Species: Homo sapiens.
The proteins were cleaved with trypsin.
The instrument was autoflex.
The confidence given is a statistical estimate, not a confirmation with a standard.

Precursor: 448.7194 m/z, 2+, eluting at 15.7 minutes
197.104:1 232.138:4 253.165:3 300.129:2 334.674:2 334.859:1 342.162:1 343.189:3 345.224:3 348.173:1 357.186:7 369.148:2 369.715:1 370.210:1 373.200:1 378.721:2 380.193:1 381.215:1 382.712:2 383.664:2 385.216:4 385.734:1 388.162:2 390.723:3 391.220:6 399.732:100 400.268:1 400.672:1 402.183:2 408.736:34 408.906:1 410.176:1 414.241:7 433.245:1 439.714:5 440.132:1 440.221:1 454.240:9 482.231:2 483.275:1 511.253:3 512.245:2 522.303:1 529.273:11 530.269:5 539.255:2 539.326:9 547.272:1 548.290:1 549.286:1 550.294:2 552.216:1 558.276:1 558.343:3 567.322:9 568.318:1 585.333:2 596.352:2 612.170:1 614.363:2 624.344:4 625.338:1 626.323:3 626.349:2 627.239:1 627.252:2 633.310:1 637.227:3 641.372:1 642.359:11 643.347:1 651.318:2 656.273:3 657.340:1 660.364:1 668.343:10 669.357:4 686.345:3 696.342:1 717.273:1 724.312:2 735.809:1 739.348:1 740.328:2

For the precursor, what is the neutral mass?
By the relation M = (m/z − 1.00728) × 2, M is 895.424 Da.

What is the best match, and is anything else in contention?
1) LRDS[+79.9663]LGR (prob. 99%)

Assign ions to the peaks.
232.138 [y2] | 253.165 [b2-17] | 343.189 [y6-98(2+)] | 345.224 [y3] | 383.664 [y6-17(2+)] | 385.216 [b3] | 399.732 [parent-98(2+)] | 414.241 [y4-98] | 439.714 [parent-18(2+)] | 454.240 [b4-98] | 529.273 [y5-98] | 552.216 [b4] | 567.322 [b5-98] | 624.344 [b6-98] | 627.252 [y5]

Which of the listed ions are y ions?
y2, y3 and y5.